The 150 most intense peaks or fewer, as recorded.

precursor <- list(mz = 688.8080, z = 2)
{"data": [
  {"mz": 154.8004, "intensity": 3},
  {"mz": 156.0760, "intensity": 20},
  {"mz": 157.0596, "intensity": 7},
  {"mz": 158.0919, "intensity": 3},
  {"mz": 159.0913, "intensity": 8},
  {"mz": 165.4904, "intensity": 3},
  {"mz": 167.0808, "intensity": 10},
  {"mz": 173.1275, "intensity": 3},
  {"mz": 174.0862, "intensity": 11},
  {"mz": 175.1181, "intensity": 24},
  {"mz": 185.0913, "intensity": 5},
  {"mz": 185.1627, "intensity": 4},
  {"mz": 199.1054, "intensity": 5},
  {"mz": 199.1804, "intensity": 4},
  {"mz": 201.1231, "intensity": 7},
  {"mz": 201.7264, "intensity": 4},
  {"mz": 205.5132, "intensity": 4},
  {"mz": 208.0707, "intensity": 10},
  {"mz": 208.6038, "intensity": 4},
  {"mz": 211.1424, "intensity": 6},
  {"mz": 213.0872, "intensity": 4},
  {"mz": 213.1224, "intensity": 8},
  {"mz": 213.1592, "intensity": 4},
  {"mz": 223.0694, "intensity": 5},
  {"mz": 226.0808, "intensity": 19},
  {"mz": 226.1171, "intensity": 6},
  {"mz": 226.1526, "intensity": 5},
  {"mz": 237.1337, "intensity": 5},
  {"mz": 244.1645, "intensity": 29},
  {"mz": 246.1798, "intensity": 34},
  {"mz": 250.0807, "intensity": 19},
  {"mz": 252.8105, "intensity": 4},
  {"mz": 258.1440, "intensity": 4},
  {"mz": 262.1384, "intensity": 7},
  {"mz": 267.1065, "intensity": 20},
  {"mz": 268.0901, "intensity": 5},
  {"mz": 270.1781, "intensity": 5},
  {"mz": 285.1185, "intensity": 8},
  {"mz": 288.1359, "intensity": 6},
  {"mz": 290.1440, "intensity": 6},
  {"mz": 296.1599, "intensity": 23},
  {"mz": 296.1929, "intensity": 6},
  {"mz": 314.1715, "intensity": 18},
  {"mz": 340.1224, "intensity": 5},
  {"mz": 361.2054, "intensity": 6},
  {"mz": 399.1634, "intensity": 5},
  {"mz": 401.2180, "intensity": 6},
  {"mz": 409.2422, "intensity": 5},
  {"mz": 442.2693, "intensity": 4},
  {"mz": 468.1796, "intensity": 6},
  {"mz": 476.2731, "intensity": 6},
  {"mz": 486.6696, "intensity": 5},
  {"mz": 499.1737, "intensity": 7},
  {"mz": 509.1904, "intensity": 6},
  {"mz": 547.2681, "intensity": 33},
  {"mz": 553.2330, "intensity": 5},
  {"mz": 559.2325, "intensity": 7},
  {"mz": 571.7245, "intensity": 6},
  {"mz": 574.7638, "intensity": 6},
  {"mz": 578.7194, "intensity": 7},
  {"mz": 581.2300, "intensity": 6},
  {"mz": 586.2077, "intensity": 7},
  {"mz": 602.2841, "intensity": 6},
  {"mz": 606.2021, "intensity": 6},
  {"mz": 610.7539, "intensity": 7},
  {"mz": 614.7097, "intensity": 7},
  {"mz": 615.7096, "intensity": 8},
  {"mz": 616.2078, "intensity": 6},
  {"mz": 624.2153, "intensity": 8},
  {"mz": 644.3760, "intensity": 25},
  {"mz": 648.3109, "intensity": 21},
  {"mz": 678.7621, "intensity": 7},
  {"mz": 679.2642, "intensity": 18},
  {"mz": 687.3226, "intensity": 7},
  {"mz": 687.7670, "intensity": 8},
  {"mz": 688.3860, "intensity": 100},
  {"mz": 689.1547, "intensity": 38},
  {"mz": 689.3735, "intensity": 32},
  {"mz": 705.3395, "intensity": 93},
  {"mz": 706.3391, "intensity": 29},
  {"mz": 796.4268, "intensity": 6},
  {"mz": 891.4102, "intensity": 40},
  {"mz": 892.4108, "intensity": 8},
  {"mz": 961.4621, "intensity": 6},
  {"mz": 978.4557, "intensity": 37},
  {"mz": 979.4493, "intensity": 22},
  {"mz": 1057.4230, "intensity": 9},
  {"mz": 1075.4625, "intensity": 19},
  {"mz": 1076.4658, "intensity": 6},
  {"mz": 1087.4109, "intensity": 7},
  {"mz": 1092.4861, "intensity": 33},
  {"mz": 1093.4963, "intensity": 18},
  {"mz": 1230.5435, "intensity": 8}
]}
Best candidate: (+42.01)-NQNSWGTGEDVK
Certainty: 0.99
Modified residues: acetylation on the N-terminus
Formula: C57H85N17O23
Monoisotopic mass: 1375.6004 Da
Precursor error: +0.7 ppm
Matched intensity: 37%
Backbone bonds with an ion: 9 of 11
Stretches of unproven order: G8-E9, V11-K12
Matched peaks:
246.1798  y(2)+
361.2054  y(3)+
547.2681  y(5)+
648.3109  y(6)+
705.3395  y(7)+
891.4102  y(8)+
978.4557  y(9)+
1092.4861  y(10)+
157.0596  b(1)+
285.1185  b(2)+
399.1634  b(3)+
1075.4625  y(10)-NH3+
267.1065  b(2)-H2O+
268.0901  b(2)-NH3+
468.1796  b(4)-H2O+
159.0913  Imm-W
706.3391  y(7)+ M+1
892.4108  y(8)+ M+1
1076.4658  y(10)-NH3+ M+1
1093.4963  y(10)+ M+1

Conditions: In terms of species, the sample is from Homo sapiens. Experimental condition: material: monocyte culture supernatant (secretome); method: SDS-PAGE in-gel digest, nanoLC-MS/MS Q Exactive HCD, label-free. Enzymatic digestion was performed using trypsin. Method used for fragmentation: HCD.